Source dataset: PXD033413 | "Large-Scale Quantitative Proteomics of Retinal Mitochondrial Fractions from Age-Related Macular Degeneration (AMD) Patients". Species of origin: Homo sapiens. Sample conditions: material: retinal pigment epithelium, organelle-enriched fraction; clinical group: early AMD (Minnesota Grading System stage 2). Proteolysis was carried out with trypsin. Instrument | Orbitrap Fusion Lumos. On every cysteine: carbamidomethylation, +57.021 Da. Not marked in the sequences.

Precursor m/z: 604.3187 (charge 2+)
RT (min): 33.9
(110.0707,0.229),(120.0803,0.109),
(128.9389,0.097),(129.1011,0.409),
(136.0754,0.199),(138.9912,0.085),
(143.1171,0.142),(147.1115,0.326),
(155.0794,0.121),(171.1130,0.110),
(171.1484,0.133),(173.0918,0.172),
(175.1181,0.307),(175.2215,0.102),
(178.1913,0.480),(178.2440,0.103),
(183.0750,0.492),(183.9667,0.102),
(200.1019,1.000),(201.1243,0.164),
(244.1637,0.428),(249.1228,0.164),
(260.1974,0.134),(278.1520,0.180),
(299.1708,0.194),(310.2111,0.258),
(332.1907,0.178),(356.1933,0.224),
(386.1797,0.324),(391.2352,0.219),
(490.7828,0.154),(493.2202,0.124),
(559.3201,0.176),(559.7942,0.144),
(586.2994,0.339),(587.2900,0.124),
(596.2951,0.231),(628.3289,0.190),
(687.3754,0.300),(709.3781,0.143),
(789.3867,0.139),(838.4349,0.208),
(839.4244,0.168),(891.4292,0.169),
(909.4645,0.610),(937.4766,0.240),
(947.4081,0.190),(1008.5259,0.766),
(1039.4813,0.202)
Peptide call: AQVAEITYGQK (prob. 0.99)
Modified residues: none; Precursor mass error: -1.3 ppm; Share of listed intensity explained: 42%; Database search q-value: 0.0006; From protein: Erlin-2 (ERLIN2, O94905); Taxon: Homo sapiens; Neutral mass: 1206.623 Da; Cleavage: one end was not made by the enzyme; Residues the ladder does not order: A1-Q2, T7-Y8, G9-Q10
Annotation:
(110.0707,0.229) ?,(120.0803,0.109) ?,
(128.9389,0.097) ?,(129.1011,0.409) y1-H2O,
(136.0754,0.199) Imm-Y,(138.9912,0.085) ?,
(143.1171,0.142) ?,(147.1115,0.326) y1,
(155.0794,0.121) ?,(171.1130,0.110) ?,
(171.1484,0.133) ?,(173.0918,0.172) ?,
(175.1181,0.307) ?,(175.2215,0.102) ?,
(178.1913,0.480) ?,(178.2440,0.103) ?,
(183.0750,0.492) b2-NH3,(183.9667,0.102) ?,
(200.1019,1.000) b2,(201.1243,0.164) ?,
(244.1637,0.428) ?,(249.1228,0.164) ?,
(260.1974,0.134) ?,(278.1520,0.180) ?,
(299.1708,0.194) b3,(310.2111,0.258) ?,
(332.1907,0.178) y3,(356.1933,0.224) ?,
(386.1797,0.324) ?,(391.2352,0.219) ?,
(490.7828,0.154) ?,(493.2202,0.124) ?,
(559.3201,0.176) ?,(559.7942,0.144) y10-H2O^2,
(586.2994,0.339) ?,(587.2900,0.124) ?,
(596.2951,0.231) y5,(628.3289,0.190) ?,
(687.3754,0.300) ?,(709.3781,0.143) y6,
(789.3867,0.139) ?,(838.4349,0.208) y7,
(839.4244,0.168) ?,(891.4292,0.169) ?,
(909.4645,0.610) y8,(937.4766,0.240) ?,
(947.4081,0.190) ?,(1008.5259,0.766) y9,
(1039.4813,0.202) ?